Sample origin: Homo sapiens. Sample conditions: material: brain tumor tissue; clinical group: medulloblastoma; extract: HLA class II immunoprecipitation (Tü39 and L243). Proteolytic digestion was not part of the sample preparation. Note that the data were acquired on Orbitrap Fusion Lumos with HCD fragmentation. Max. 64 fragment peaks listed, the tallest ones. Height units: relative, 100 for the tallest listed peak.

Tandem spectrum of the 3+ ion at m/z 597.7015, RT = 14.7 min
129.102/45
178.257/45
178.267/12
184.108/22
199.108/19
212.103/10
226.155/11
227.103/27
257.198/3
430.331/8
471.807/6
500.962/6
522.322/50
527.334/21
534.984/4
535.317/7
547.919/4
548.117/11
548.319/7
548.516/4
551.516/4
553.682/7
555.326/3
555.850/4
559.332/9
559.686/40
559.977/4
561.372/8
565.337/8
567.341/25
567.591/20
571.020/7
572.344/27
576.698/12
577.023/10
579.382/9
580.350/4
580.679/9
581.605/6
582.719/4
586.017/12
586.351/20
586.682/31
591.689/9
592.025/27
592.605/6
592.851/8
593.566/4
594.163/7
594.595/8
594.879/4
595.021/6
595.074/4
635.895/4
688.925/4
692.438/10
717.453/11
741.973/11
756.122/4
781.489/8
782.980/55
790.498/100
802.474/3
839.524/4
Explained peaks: 129.102: y_1-H2O, 184.108: a_2, 212.103: b_2, 257.198: y_2-H2O, 527.334: y_13^3+, 559.686: y_14^3+, 592.025: prec-NH3^3+, 635.895: y_10^2+, 692.438: y_11^2+, 741.973: y_12^2+, 781.489: y_13-H2O^2+, 790.498: y_13^2+
Candidate peptides:
1. NPPVIQEEKPKKKKK [fairly confident]
Calculated mass: 1790.0778 Da | Error: +2.7 ppm | Matched intensity: 33% | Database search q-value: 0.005 | Source protein: Protein disulfide-isomerase A3 (PDIA3, P30101) | Species: Homo sapiens | Measured neutral mass: 1790.083 Da